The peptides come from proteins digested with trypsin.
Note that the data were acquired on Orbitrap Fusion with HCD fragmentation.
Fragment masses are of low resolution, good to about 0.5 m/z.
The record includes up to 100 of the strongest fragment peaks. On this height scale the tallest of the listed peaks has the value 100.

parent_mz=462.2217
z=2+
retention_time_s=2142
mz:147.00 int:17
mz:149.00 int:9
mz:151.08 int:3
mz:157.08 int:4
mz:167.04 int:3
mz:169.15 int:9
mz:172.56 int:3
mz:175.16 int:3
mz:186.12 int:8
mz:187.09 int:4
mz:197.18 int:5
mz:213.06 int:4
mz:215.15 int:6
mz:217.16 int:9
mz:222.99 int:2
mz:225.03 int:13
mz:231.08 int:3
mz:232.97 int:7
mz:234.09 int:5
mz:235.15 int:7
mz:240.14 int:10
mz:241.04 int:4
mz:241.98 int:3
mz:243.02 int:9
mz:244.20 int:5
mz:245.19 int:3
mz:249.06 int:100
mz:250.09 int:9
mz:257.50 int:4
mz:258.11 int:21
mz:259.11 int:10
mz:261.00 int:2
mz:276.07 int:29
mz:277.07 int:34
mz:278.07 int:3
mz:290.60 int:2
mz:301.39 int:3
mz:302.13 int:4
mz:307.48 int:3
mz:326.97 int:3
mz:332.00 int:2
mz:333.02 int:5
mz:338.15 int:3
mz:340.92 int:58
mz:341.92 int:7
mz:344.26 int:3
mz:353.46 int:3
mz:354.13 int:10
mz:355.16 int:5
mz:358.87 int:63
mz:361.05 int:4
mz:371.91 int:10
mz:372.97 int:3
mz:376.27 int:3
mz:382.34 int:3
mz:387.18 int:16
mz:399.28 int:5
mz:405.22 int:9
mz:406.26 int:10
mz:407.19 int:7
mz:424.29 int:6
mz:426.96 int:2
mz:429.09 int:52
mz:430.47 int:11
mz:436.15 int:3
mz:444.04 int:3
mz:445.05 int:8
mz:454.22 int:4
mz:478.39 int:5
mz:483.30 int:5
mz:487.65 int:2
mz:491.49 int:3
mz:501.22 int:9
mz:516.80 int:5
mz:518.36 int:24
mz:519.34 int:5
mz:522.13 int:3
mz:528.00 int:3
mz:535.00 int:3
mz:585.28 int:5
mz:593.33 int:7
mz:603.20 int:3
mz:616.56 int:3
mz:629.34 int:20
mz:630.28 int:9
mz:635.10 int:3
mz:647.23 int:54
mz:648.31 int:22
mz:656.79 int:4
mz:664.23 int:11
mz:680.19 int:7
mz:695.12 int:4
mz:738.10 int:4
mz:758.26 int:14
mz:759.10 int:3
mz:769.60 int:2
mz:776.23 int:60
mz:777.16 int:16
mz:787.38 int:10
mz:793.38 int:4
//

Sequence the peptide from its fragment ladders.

The neutral mass calculated from the precursor m/z 462.2217 and charge 2+ is 922.429 Da.

y fragments, read from the C-terminus, starting with one water and one proton (19.018):
y1 147.00: +127.98 = K/Q
y2 276.07: +129.07 = E
y3 405.22: +129.15 = E
y4 518.36: +113.14 = L/I
y5 647.23: +128.87 = E
y6 776.23: +129.00 = E
Difference between MH+ and the last y ion: 147.21 = F

b series, read from the N-terminus, beginning at a proton (1.007):
b2 277.07: +276.06 = tentatively E + F, or E + M(+15.99), or L/I + Y, order unknown
b3 406.26: +129.19 = E

So the match is FEELEEK, and its mass works out to 922.428 Da. Caveat: nothing in these steps tells L from I or K from Q.

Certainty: 99%
Marked peaks: y1 = 147.00; a2 = 249.06; y2-H2O = 258.11; y2 = 276.07; b2 = 277.07; y3-H2O = 387.18; y3 = 405.22; b3 = 406.26; b4-H2O or y4-NH3 = 501.22; y4 = 518.36; y5 = 647.23; y6-H2O = 758.26; y6-H2O isotope = 759.10; y6 = 776.23